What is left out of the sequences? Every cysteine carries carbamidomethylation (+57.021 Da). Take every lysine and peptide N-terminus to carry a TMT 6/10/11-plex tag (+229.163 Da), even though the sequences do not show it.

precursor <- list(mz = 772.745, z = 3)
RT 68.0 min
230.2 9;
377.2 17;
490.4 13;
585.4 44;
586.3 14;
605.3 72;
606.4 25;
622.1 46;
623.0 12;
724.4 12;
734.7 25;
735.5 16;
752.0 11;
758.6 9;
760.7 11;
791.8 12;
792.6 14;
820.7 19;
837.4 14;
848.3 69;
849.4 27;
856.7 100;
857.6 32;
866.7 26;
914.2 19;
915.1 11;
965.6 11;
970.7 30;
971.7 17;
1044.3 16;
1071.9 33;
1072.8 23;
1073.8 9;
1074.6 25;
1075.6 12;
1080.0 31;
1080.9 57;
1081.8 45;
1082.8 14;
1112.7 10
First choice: FIDENPELFQLRPAQNR (confidence 0.99)
Modified residues: only the fixed ones; Molecular formula: C101[13C]4H163N28[15N]O30; Share of listed intensity explained: 54%; Organism: Homo sapiens; Observed mass: 2315.213 Da; Specificity: one end was not made by the enzyme
Matched peaks:
| m/z | ion |
|---|---|
| 377.2 | b1 |
| 490.4 | b2 |
| 585.4 | y5 |
| 586.3 | y5 13C |
| 605.3 | b3 |
| 606.4 | b3 13C |
| 622.1 | y10++ |
| 724.4 | y6-NH3 |
| 734.7 | y12++ |
| 791.8 | y13++ |
| 837.4 | y7-NH3 |
| 856.7 | y14++ |
| 866.7 | b12++ |
| 914.2 | y15++ |
| 965.6 | y8-NH3 |
| 970.7 | y16++ |
| 1071.9 | b16++ |
| 1074.6 | b7 |
| 1075.6 | b7 13C |

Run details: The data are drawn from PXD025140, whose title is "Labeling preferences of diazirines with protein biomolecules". The sample is from Homo sapiens. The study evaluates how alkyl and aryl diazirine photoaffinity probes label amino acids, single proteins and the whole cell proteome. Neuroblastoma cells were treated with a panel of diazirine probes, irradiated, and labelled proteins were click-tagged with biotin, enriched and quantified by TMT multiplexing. The sample: strain: SK-N-SH; material: cells; extract: streptavidin enrichment of probe-labelled proteins, tryptic peptides; fraction: fraction 3. Proteins were cut into peptides with trypsin. Fragmentation by CID; spectra measured on Orbitrap Fusion. Fragment m/z values are accurate only to about 0.5.